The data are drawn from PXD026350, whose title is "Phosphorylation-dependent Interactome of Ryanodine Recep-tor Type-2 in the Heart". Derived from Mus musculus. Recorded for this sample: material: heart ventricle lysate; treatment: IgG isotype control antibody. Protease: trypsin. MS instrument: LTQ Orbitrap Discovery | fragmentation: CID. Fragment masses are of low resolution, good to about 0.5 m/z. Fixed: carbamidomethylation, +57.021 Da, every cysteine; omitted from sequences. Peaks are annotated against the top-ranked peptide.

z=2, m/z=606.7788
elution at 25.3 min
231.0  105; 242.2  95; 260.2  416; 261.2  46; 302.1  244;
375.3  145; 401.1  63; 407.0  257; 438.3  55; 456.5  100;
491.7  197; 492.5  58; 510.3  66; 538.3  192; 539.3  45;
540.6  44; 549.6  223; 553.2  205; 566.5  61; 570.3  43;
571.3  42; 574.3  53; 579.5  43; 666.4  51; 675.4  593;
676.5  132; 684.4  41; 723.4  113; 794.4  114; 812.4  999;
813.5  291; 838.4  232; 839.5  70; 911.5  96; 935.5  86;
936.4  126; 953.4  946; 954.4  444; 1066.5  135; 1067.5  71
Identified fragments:
mz,ion
260.2,y2
375.3,y3
675.4,y6
812.4,y7
407.0,y7++
911.5,y8
456.5,y8++
491.7,y9++
549.6,y10++
231.0,b2
302.1,b3
401.1,b4
538.3,b5
723.4,b7
838.4,b8
953.4,b9
1066.5,b10
242.2,y2-H2O
794.4,y7-H2O
935.5,b9-H2O
936.4,b9-NH3
510.3,a5
539.3,b5 isotope
676.5,y6 isotope
813.5,y7 isotope
839.5,b8 isotope
954.4,b9 isotope
1067.5,b10 isotope
Possible peptides:
1. DDAVHANDDLK [0.99]
PTMs: none
Chemical formula: C49H77N15O21
Bond coverage: 9 of 10
Source protein: Myosin-6 (Myh6, Q02566)
Position in protein: 1660-1670
Organism: Mus musculus
Peptide ends: one end was not made by the enzyme